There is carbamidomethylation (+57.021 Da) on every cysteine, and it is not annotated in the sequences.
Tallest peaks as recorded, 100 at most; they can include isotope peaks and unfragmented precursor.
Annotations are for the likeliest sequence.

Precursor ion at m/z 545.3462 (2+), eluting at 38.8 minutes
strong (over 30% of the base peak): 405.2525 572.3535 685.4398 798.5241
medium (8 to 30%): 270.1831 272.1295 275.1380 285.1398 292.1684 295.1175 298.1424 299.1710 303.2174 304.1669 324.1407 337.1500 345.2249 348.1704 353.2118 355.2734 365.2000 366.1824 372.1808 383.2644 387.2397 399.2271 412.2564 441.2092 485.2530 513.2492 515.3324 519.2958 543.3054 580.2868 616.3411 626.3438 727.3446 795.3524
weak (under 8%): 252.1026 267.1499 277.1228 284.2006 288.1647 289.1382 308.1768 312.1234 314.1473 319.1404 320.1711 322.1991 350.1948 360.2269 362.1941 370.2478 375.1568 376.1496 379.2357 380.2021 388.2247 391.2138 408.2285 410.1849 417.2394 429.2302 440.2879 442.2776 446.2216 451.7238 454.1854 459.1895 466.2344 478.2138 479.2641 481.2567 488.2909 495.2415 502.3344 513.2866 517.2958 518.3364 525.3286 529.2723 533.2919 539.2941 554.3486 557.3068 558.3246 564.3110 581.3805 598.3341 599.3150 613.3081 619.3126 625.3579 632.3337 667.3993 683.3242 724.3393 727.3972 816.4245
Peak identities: 345.2249 y3 +AVR; 515.3324 y5 +GL; 572.3535 y6 +G; 685.4398 y7 +L; 798.5241 y8 +L; 292.1684 b2 +YK; 405.2525 b3 +L; 518.3364 b4 +L; 275.1380 b2-NH3; 387.2397 b3-H2O; 388.2247 b3-NH3; 308.1768 b6-NH3^2; 284.2006 internal-LLG; 299.1710 internal-GGLA; 355.2734 internal-KLL
Candidates:
- YKLLGGLAVR | 0.99
PTMs: none
Elemental formula: C51H88N14O12
Precursor mass error: +6.6 ppm
Backbone bonds with an ion: 5 of 9
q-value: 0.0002
Precursor neutral mass: 1088.678 Da
Order not shown by the fragments: Y1-K2, G6-L7, A8-R10

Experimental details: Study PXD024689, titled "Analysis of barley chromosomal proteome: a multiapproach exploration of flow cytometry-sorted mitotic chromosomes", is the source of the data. The sample material stems from Hordeum vulgare. The sample: strain: Morex. Proteins were subjected to digestion with trypsin. For these measurements the instrument was maXis.